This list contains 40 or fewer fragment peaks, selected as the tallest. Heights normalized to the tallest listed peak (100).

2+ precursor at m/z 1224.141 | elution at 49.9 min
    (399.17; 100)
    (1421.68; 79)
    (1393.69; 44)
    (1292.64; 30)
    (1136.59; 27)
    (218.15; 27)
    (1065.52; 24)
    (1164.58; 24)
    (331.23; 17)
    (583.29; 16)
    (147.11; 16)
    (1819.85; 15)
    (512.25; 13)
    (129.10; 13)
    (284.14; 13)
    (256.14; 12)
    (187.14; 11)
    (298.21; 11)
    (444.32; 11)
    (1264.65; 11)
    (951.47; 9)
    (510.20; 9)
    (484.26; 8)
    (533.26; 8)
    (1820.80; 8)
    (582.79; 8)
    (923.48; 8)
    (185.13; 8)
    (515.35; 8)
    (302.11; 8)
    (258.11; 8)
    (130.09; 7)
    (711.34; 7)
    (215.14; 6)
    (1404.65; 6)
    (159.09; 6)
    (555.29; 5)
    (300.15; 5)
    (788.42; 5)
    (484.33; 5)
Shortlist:
- TILRGSC[Carbamidomethyl]YNVQEPWDIALLAK (0.99)
Mods: carbamidomethylation on C7 | Elemental formula: C110H175N29O32S | Calculated monoisotopic mass: 2446.2679 Da | Observed mass: 2446.267 Da
Peaks accounted for:
    (399.17; 100) <int PWD>
    (1421.68; 79) <b(12)>
    (1393.69; 44) <a(12)>
    (1292.64; 30) <b(11)>
    (1136.59; 27) <a(10)>
    (218.15; 27) <y(2)>
    (1065.52; 24) <b(9)>
    (1164.58; 24) <b(10)>
    (331.23; 17) <y(3)>
    (583.29; 16) <int PWDIA>
    (147.11; 16) <y(1)>
    (1819.85; 15) <b(15)>
    (512.25; 13) <int PWDI>
    (129.10; 13) <y(1)-H2O>
    (284.14; 13) <int PW>
    (256.14; 12) <int PW-CO>
    (187.14; 11) <a(2)>
    (298.21; 11) <int IAL>
    (444.32; 11) <y(4)>
    (1264.65; 11) <a(11)>
    (951.47; 9) <b(8)>
    (510.20; 9) <n/a>
    (484.26; 8) <n/a>
    (533.26; 8) <n/a>
    (1820.80; 8) <n/a>
    (582.79; 8) <b(10)^2>
    (923.48; 8) <a(8)>
    (185.13; 8) <int IA>
    (515.35; 8) <y(5)>
    (302.11; 8) <int WD>
    (258.11; 8) <int QE>
    (130.09; 7) <y(1)-NH3>
    (711.34; 7) <b(12)^2>
    (215.14; 6) <b(2)>
    (1404.65; 6) <b(12)-NH3>
    (159.09; 6) <immonium W>
    (555.29; 5) <n/a>
    (300.15; 5) <int DIA>
    (788.42; 5) <b(7)>
    (484.33; 5) <b(4)>

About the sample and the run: Ion dissociation was performed by HCD. Material: synthetic peptides.